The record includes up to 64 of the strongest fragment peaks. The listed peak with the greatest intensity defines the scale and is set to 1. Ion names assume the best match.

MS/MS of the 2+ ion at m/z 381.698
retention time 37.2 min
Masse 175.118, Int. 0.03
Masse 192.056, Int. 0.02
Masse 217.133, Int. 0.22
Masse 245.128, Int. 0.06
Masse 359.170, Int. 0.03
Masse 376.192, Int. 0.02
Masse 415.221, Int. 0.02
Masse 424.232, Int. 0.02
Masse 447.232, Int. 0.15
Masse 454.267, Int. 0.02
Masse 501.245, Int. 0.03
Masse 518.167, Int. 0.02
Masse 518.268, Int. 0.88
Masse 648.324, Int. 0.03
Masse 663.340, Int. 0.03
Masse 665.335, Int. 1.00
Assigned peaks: y1 = 175.118; y3 = 376.192; y4 = 447.232; y5 = 518.268; y6 = 665.335; b2 = 245.128; b5 = 501.245; y3-NH3 = 359.170; a2 = 217.133
Rank 1: PFAANSR
Confidence: 0.99
Mods: none
Molecular formula: C33H51N11O10
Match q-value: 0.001
Organism: Rattus norvegicus
Neutral mass: 761.381 Da

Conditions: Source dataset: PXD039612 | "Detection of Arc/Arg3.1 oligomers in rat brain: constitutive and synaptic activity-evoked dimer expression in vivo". The sample was prepared from Rattus norvegicus. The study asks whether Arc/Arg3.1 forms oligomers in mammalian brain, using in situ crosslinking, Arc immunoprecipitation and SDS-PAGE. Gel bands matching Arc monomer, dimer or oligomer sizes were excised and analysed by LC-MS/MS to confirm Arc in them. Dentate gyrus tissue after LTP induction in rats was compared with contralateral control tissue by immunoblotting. Protease: trypsin. Acquisition details: instrument Orbitrap Exploris 480, fragmentation HCD.